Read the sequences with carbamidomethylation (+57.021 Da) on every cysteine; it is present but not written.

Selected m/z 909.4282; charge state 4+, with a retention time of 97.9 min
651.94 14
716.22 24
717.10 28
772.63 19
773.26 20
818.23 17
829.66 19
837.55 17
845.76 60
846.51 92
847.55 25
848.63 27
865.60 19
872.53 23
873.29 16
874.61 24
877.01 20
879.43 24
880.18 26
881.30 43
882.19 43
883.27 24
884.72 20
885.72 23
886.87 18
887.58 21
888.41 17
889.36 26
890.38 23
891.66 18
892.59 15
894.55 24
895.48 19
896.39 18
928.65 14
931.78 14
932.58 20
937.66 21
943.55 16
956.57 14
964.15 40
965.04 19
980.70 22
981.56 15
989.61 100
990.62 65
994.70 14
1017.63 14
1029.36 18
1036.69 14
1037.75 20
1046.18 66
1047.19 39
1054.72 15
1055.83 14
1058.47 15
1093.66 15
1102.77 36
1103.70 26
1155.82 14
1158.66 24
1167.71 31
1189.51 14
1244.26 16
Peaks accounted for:
m/z 881.30: y15²⁺
m/z 937.66: b16²⁺
m/z 956.57: y7
m/z 964.15: b17-H2O²⁺
m/z 989.61: y17²⁺
m/z 1046.18: y18²⁺
m/z 1058.47: b9
m/z 1102.77: y19²⁺
m/z 1189.51: b10
Hits:
* QVEVDAQQCMLEILDTAGTEQFTAMRDLYMK (90%)
Mods: only the fixed ones
Molecular formula: C154H248N40O53S4
Precursor mass error: +0.4 ppm
Share of listed intensity explained: 21%
Source protein: Ras-related protein Rap-1b (Rap1b, Q99JI6)
Protein's organism: Mus musculus
Precursor neutral mass: 3633.684 Da
Order not fixed by the main ion series: Q1-C9, L11-E12, D15-T16, A17-A24, M25-K31

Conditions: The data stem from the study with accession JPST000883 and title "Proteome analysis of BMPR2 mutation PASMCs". In terms of species, the sample is from Mus musculus. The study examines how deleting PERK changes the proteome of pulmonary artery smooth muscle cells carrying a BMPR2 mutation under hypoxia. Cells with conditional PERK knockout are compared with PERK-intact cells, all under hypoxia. Sample conditions: material: pulmonary artery smooth muscle cells; treatment: hypoxia. The peptides result from digestion with trypsin. The instrument used was Orbitrap Fusion ETD. Fragment m/z values are accurate only to about 0.5.